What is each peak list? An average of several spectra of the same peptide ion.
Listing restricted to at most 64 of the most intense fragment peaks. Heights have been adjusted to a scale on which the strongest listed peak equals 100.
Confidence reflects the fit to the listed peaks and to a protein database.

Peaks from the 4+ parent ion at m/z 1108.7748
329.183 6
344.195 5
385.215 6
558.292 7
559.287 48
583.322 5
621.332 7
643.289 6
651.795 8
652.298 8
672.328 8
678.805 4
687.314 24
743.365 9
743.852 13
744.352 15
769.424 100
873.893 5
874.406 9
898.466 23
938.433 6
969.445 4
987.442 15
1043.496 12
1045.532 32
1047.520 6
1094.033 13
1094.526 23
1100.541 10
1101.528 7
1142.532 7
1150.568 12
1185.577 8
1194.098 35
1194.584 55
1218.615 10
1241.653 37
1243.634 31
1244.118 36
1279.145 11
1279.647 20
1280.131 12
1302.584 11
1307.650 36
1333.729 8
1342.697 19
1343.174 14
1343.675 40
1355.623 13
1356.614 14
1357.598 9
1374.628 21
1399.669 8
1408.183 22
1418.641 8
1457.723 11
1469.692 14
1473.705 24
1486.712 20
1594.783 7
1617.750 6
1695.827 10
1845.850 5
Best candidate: LNTTGANAEDLSDALMEAGAVSITFQ(deam)DTHDTPVFEPLPGETR
Match probability: 90%
Also possible: LNTTGAN(deam)AEDLSDALMEAGAVSITFQDTHDTPVFEPLPGETR - 5%
Elemental formula: C190H295N49O71S
Order not fixed by the main ion series: L1-T3, T4-A6, E9-D10, S12-D13, A14-L15, A18-G19, S22-I23, T24-D27, P32-V33, P36-L37, P38-R42
Fragment annotation under the best match:
769.424,y7
1194.584,y21++
559.287,y5
1343.675,y25++
1241.653,y11
1244.118,y22++
1045.532,y9
1473.705,y27++
1094.526,y19++
898.466,y8
1408.183,y26++
1486.712,b15
1279.647,y23++
1342.697,y12
987.442,b10
1469.692,b15-NH3
1356.614,b14-NH3
1355.623,b14-H2O
1280.131,y23++ isotope
1302.584,b13
1457.723,y13
1695.827,y15
1100.541,b11
1357.598,b14-NH3 isotope
743.365,b8
672.328,b7
1399.669,y26-NH3++
1185.577,y21-H2O++
1594.783,y14
558.292,b6
1101.528,b11 isotope
621.332,y11++
1142.532,y20-NH3++
385.215,y7++
1617.750,b16
329.183,b3
344.195,internal-PVF
969.445,b10-H2O

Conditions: organism=Escherichia coli. The technique used to fragment the peptides was HCD.